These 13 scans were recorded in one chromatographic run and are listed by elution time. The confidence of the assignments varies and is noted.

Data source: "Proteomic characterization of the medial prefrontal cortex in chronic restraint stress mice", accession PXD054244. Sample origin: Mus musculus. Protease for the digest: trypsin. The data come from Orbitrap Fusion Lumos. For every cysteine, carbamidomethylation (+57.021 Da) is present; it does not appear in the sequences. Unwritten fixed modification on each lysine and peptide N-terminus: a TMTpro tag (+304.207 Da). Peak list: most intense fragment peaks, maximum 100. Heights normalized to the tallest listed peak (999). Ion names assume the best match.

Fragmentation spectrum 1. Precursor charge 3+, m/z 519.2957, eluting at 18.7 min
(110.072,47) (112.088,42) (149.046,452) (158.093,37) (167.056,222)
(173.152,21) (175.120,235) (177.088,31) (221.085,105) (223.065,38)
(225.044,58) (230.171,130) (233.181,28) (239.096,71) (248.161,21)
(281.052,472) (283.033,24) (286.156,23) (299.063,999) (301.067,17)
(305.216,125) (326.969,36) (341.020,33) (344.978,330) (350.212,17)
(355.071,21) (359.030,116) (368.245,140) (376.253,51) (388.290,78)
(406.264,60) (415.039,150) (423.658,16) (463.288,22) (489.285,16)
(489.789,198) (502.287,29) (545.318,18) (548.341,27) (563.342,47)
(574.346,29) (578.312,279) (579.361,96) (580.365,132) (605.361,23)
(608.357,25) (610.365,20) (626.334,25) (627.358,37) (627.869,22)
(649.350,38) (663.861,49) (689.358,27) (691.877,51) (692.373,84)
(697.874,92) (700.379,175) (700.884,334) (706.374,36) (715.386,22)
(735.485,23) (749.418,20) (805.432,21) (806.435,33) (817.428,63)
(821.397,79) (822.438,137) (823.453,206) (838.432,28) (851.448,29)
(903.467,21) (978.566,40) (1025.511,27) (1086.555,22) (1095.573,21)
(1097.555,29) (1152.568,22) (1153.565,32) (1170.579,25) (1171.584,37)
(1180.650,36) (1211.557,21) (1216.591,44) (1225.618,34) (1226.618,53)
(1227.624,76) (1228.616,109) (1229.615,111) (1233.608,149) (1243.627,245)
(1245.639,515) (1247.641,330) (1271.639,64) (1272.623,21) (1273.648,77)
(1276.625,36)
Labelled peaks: 175.12 [y1], 735.49 [y3], 368.25 [y3++], 978.57 [y6], 489.79 [y6++], 376.25 [b1], 463.29 [b2], 578.31 [b3], 649.35 [b4], 706.37 [b5], 821.40 [b6], 627.36 [b7++], 158.09 [y1-NH3], 286.16 [y2-NH3], 112.09 [Imm-R-NH3], 305.22 [tag ion]
Candidate sequences:
1. ASDAGDKQR, probability 90%
Modified residues: only the fixed ones
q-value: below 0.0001
Order taken from the database: none

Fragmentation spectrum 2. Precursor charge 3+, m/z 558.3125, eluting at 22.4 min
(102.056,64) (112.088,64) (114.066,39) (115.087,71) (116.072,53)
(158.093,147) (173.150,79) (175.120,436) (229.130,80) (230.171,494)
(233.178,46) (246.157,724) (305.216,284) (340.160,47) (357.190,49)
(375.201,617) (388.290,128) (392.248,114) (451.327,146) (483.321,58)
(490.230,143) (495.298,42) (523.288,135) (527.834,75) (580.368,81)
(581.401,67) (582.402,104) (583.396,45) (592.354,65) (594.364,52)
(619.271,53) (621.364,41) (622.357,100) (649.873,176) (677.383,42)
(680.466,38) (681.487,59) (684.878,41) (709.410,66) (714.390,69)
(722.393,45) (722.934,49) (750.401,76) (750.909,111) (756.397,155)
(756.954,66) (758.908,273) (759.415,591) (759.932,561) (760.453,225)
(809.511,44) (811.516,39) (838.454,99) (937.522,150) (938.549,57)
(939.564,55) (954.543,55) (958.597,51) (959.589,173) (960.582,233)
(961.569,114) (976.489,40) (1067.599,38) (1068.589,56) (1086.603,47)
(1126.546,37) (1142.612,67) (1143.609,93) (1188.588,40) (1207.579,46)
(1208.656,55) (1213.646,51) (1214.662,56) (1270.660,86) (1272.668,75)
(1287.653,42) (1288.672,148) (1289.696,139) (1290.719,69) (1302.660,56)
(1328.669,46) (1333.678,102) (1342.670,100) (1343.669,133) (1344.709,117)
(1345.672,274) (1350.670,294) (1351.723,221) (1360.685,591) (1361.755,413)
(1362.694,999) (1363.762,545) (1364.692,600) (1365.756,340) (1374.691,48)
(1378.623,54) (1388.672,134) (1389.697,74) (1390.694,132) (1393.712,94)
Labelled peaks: 175.12 [y1], 246.16 [y2], 375.20 [y3], 490.23 [y4], 619.27 [y5], 392.25 [b1], 523.29 [b2], 622.36 [b3], 527.83 [b4++], 592.35 [b5++], 649.87 [b6++], 714.39 [b7++], 158.09 [y1-NH3], 229.13 [y2-NH3], 357.19 [y3-H2O], 495.30 [a2], 594.36 [a3], 677.38 [internal KED], 102.06 [Imm-E], 112.09 [Imm-R-NH3], 305.22 [tag ion]
Candidate sequences:
1. SMVKEDEAR, probability 99%
Modified residues: only the fixed ones
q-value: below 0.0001
Order taken from the database: none

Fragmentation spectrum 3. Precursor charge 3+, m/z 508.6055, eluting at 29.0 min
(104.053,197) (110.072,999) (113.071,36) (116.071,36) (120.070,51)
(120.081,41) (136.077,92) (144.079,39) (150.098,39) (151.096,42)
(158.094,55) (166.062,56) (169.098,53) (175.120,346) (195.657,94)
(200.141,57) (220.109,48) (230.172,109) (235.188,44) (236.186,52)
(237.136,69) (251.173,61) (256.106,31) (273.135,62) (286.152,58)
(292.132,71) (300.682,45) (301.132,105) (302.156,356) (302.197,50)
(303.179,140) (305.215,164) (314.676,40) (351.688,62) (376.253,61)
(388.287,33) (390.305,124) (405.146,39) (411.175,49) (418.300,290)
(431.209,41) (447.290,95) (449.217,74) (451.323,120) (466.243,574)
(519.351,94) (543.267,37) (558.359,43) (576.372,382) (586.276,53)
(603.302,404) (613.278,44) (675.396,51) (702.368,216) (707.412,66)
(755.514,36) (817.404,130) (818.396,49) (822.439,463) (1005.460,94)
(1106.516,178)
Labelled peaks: 175.12 [y1], 303.18 [y2], 466.24 [y3], 603.30 [y4], 302.16 [y4++], 702.37 [y5], 351.69 [y5++], 817.40 [y6], 1005.46 [y8], 1106.52 [y9], 418.30 [b1], 519.35 [b2], 576.37 [b3], 707.41 [b4], 822.44 [b5], 158.09 [y1-NH3], 286.15 [y2-NH3], 449.22 [y3-NH3], 586.28 [y4-NH3], 558.36 [b3-H2O], 390.31 [a1], 237.14 [internal VH], 273.14 [internal HY-CO], 292.13 [internal YQ], 301.13 [internal HY], 405.15 [internal TGMD], 104.05 [Imm-M], 110.07 [Imm-H], 136.08 [Imm-Y], 305.22 [tag ion]
Candidate sequences:
1. ITGMDVHYQR, probability 99%
Modified residues: only the fixed ones
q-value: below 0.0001
Order taken from the database: none

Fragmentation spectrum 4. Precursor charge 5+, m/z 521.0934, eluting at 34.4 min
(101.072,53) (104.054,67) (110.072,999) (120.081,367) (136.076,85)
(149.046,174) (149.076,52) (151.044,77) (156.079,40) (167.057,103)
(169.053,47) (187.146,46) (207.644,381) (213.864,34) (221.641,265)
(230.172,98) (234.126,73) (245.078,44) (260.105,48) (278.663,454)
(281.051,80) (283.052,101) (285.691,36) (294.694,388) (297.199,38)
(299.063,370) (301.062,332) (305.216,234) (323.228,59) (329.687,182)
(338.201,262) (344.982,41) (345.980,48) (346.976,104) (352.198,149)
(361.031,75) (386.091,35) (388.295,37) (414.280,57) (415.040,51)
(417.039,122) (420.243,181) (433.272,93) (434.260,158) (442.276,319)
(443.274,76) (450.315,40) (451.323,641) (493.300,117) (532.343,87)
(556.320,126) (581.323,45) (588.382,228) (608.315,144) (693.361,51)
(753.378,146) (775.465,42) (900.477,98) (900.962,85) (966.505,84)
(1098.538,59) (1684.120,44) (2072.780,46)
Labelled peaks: 451.32 [y1], 588.38 [y2], 294.69 [y2++], 442.28 [b1], 221.64 [b1++], 556.32 [b2], 278.66 [b2++], 352.20 [b3++], 900.48 [b13++], 414.28 [a1], 101.07 [Imm-Q], 104.05 [Imm-M], 110.07 [Imm-H], 120.08 [Imm-F], 305.22 [tag ion]
Candidate sequences:
1. HNFMQLERPGGLDTLHK, probability 90%
Modified residues: only the fixed ones
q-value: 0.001
Order taken from the database: M4-D13, T14-L15

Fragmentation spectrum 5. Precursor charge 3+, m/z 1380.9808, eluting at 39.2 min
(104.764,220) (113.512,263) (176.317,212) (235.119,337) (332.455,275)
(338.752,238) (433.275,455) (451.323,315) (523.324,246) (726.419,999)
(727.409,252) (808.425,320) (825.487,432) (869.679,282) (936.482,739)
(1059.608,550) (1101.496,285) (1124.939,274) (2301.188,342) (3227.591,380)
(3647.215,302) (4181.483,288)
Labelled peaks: 451.32 [y1], 726.42 [y4], 825.49 [y5], 1059.61 [y7], 433.28 [b1], 808.43 [b6], 936.48 [b7], 235.12 [internal PH]
Candidate sequences:
1. QGSGSSQPMEVQEGYGFGSDDPYSSAEPHVSGMK, probability 60%

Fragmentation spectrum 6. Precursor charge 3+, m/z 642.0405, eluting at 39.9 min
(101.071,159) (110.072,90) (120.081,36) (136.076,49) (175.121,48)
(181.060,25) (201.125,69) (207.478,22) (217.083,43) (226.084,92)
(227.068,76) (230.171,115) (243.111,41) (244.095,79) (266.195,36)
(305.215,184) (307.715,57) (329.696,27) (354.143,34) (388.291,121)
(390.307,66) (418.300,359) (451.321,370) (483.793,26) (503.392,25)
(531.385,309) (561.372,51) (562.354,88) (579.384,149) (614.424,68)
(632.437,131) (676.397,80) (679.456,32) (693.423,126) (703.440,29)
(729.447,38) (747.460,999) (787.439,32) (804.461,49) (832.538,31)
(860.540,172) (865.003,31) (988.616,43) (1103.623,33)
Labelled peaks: 451.32 [y1], 579.38 [y2], 693.42 [y3], 418.30 [b1], 531.39 [b2], 632.44 [b3], 747.46 [b4], 860.54 [b5], 988.62 [b6], 1103.62 [b7], 561.37 [y2-H2O], 562.35 [y2-NH3], 676.40 [y3-NH3], 804.46 [y4-NH3], 614.42 [b3-H2O], 729.45 [b4-H2O], 390.31 [a1], 503.39 [a2], 217.08 [internal TD], 243.11 [internal QN], 244.10 [internal QD], 101.07 [Imm-Q], 305.22 [tag ion]
Candidate sequences:
1. LITDLQDQNQK, probability 99%
Modified residues: only the fixed ones
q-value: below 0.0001
Order taken from the database: none

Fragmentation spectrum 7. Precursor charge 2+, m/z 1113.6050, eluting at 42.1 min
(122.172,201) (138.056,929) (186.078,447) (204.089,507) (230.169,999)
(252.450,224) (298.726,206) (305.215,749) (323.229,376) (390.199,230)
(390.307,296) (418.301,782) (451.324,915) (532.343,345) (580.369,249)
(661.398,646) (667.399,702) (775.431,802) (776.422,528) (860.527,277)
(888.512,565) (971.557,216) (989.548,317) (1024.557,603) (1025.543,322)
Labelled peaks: 451.32 [y1], 580.37 [y2], 667.40 [y3], 1024.56 [y7], 418.30 [b1], 532.34 [b2], 661.40 [b3], 775.43 [b4], 888.51 [b5], 971.56 [b6-H2O], 390.31 [a1], 860.53 [a5], 305.22 [tag ion]
Candidate sequences:
1. LNENLTVNGGGWSEK, probability 99%
Modified residues: only the fixed ones
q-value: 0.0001
Order taken from the database: T6-N8, G9-W12

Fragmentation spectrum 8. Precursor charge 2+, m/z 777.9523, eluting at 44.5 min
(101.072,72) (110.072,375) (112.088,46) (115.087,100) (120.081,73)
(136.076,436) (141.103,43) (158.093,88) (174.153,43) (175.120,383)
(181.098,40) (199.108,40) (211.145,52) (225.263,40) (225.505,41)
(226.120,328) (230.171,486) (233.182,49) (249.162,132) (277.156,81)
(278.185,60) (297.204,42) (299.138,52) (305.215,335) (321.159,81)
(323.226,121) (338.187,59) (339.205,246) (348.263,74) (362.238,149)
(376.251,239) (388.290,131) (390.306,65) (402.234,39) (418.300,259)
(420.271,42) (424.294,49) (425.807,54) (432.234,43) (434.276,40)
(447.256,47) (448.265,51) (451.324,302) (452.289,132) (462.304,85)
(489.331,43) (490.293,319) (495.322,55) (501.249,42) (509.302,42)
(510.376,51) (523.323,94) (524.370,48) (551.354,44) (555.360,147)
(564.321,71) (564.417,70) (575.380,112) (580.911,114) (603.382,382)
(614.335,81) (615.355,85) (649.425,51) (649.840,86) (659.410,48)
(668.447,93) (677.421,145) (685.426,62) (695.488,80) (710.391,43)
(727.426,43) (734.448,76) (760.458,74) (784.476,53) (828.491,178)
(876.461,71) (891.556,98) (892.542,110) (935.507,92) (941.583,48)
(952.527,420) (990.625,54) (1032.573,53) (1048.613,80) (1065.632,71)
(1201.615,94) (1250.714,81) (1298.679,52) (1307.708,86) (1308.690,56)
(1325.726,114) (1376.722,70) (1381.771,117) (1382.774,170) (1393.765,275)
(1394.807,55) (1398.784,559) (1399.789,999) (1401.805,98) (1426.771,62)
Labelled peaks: 175.12 [y1], 338.19 [y2], 501.25 [y3], 614.34 [y4], 727.43 [y5], 952.53 [y7], 1065.63 [y8], 362.24 [b1], 490.29 [b2], 603.38 [b3], 828.49 [b5], 941.58 [b6], 158.09 [y1-NH3], 321.16 [y2-NH3], 710.39 [y5-NH3], 935.51 [y7-NH3], 462.30 [a2], 575.38 [a3], 339.21 [internal QIP], 452.29 [internal IPQI], 615.36 [internal PQILY], 101.07 [Imm-Q], 112.09 [Imm-R-NH3], 136.08 [Imm-Y], 305.22 [tag ion]
Candidate sequences:
1. GQIPQILYYR, probability 99%
Modified residues: only the fixed ones
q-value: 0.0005
Order taken from the database: P4-Q5

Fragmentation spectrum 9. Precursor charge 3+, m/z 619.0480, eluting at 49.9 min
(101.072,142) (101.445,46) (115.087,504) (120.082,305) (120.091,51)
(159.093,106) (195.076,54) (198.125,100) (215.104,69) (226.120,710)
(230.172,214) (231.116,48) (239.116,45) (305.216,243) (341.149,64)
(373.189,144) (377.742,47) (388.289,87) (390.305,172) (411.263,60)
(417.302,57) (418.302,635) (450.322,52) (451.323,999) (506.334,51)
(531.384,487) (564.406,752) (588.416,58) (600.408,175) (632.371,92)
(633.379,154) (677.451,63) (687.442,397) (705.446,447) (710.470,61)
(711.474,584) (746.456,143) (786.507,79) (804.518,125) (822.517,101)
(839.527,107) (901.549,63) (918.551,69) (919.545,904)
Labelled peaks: 451.32 [y1], 564.41 [y2], 711.47 [y3], 839.53 [y4], 418.30 [b1], 531.38 [b2], 705.45 [b4], 804.52 [b5], 919.55 [b6], 600.41 [b3-H2O], 687.44 [b4-H2O], 786.51 [b5-H2O], 390.31 [a1], 677.45 [a4], 198.13 [internal PQ-CO], 215.10 [internal VD], 226.12 [internal PQ], 341.15 [internal DPQ], 373.19 [internal PQF], 101.07 [Imm-Q], 120.08 [Imm-F], 305.22 [tag ion]
Candidate sequences:
1. LISSVDPQFLK, probability 99%
Modified residues: only the fixed ones
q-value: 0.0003
Order taken from the database: none

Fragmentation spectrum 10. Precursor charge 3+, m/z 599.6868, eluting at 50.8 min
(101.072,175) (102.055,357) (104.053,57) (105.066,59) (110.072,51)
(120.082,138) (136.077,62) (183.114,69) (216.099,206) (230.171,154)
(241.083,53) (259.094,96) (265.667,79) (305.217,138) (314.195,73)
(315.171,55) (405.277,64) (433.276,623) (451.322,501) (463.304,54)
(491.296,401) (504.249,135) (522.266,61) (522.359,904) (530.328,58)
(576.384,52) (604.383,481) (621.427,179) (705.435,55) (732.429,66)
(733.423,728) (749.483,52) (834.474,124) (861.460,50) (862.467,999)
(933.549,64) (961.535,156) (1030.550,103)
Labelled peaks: 451.32 [y1], 522.36 [y2], 621.43 [y3], 749.48 [y4], 491.30 [b1], 604.38 [b2], 733.42 [b3], 862.47 [b4], 961.54 [b5], 1030.55 [b6-H2O], 463.30 [a1], 576.38 [a2], 705.44 [a3], 834.47 [a4], 216.10 [internal SQ], 241.08 [internal EE-H2O], 259.09 [internal EE], 101.07 [Imm-Q], 102.06 [Imm-E], 305.22 [tag ion]
Candidate sequences:
1. WLEEVSQVAK, probability 99%
Modified residues: only the fixed ones
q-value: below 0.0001
Order taken from the database: none

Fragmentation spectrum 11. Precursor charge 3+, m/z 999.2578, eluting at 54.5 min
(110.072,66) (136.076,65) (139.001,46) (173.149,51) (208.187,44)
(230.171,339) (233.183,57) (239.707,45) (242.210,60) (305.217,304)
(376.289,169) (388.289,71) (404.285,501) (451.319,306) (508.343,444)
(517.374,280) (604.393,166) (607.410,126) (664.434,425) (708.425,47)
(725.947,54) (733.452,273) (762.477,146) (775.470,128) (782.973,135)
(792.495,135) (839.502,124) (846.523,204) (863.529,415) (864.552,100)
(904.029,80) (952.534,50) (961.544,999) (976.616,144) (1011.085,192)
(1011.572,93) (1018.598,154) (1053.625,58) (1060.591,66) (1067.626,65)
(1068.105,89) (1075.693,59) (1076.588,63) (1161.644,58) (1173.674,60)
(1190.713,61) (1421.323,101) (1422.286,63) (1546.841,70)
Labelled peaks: 451.32 [y1], 508.34 [y2], 607.41 [y3], 664.43 [y4], 792.50 [y5], 863.53 [y6], 976.62 [y7], 1075.69 [y8], 1190.71 [y9], 1018.60 [y14++], 404.29 [b1], 517.37 [b2], 604.39 [b3], 733.45 [b4], 846.52 [b5], 775.47 [y5-NH3], 1173.67 [y9-NH3], 952.53 [b12-NH3++], 376.29 [a1], 305.22 [tag ion]
Candidate sequences:
1. VISELNGKNIEDVIAQGVGK, probability 90%
Modified residues: only the fixed ones
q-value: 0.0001
Order taken from the database: G7-E11

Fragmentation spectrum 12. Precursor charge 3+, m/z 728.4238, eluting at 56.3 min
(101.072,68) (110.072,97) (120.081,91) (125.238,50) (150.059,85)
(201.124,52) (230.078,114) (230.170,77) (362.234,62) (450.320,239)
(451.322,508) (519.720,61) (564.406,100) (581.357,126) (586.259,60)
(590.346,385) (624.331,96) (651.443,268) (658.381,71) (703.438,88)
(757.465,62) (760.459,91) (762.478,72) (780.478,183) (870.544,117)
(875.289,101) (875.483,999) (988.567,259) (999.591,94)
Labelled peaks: 451.32 [y1], 564.41 [y2], 651.44 [y3], 780.48 [y4], 362.23 [b1], 590.35 [b3], 703.44 [b4], 760.46 [b5], 875.48 [b6], 988.57 [b7], 762.48 [y4-H2O], 201.12 [internal SI], 101.07 [Imm-Q]
Candidate sequences:
1. GIDLGDIQSSIESIK, probability 99%
Modified residues: only the fixed ones
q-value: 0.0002
Order taken from the database: I2-D3, Q8-I11

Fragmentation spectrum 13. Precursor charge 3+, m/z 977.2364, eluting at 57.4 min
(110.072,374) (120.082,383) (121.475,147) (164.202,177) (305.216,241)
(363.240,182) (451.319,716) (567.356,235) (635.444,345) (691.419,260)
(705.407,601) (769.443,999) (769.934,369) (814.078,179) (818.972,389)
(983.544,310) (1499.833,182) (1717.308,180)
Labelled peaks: 451.32 [y1], 635.44 [y3], 567.36 [b5++], 705.41 [b7++], 769.44 [b8++], 818.97 [b9++], 983.54 [b12++], 110.07 [Imm-H], 120.08 [Imm-F], 305.22 [tag ion]
Candidate sequences:
1. KTAHSFEQVLTDITDAIK, probability 90%
Modified residues: only the fixed ones
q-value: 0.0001
Order taken from the database: K1-S5, F6-E7, L10-D12, I13-D15, A16-I17